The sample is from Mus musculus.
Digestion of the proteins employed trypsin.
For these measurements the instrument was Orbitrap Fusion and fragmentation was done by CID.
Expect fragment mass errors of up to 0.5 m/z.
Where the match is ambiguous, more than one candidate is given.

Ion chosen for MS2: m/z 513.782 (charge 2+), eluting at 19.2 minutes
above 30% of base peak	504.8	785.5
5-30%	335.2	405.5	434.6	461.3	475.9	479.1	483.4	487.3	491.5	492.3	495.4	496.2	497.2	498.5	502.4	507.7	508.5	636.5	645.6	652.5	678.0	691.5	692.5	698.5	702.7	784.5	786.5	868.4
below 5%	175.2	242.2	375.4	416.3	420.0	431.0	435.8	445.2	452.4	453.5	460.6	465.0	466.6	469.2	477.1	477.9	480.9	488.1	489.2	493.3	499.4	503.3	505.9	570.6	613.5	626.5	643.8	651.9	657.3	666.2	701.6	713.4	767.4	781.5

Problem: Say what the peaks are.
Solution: precursor-H2O²⁺ (504.8); y7 (785.5); y7 isotope (786.5); y6 (698.5); b2 (242.2); b4 (416.3); y7-H2O (767.4); b6-H2O (626.5)

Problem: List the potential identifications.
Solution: LQSSEVEVK[Label:13C(6)15N(2)]
Est. probability: 90%